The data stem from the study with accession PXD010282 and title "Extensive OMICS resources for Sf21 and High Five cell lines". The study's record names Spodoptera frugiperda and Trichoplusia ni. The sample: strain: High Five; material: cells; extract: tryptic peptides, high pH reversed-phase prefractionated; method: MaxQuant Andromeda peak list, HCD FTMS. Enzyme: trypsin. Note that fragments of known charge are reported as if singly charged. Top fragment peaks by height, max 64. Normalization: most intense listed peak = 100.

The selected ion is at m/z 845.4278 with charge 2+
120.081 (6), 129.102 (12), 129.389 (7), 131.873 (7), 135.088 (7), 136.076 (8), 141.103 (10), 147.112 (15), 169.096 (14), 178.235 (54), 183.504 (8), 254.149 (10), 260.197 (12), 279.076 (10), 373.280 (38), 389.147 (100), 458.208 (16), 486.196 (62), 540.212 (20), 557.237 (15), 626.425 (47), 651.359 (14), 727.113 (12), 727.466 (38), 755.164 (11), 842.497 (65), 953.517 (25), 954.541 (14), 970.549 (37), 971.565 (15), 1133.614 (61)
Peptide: [Glu->pyro-Glu]-EYNPAYQDTPGVLLK
How sure: 75%
Observed mass: 1688.841 Da
Fragment annotation: [(129.102, "y1-H2O"), (136.076, "immonium Y"), (141.103, "int(PA-CO)"), (147.112, "y1"), (169.096, "int(PA)"), (254.149, "int(PGV)"), (260.197, "y2"), (373.280, "y3"), (389.147, "b3"), (486.196, "b4"), (540.212, "b5-NH3"), (557.237, "b5"), (626.425, "y6"), (651.359, "y12²⁺"), (727.466, "y7"), (842.497, "y8"), (953.517, "y9-NH3"), (970.549, "y9"), (1133.614, "y10")]